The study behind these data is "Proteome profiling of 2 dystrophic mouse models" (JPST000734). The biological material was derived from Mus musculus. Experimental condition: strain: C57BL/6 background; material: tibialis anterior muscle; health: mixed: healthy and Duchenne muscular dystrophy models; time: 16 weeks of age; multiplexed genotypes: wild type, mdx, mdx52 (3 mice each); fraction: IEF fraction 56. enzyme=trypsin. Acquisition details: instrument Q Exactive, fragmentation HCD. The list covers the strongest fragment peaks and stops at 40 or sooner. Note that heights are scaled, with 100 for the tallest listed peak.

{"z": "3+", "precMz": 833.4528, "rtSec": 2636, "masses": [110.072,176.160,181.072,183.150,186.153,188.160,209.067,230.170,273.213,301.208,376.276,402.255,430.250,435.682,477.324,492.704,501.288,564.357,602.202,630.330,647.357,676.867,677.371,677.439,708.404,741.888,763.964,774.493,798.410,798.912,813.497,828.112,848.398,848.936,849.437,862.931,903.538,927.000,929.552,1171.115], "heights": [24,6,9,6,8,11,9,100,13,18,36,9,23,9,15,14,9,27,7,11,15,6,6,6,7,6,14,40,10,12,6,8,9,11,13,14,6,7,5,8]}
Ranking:
1. [+229.1629]-AEAEW[+31.9898]FK[+229.1629]ENEPLSTK[+229.1629]: good, 90%
PTMs: a TMT 6/10/11-plex tag on the N-terminus, dioxidation on W5, a TMT 6/10/11-plex tag on K7 and a TMT 6/10/11-plex tag on K15
Mass error: +2.3 ppm
Cleavages seen: 12 of 14
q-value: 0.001
Measured neutral mass: 2497.337 Da
Matched peaks:
- whole tag, 230.17
- y5, 774.49
- y1, 376.28
- y3, 564.36
- b2, 430.25
- b1, 301.21
- y2, 477.32
- b10²⁺, 862.93
- a1, 273.21
- b9²⁺ iso1, 798.91
- b4, 630.33
- b9²⁺, 798.41
- b5, 848.40
- b3, 501.29
- a2, 402.26
- b7²⁺ iso1, 677.37
- y6, 903.54
- y4, 677.44
- b7²⁺, 676.87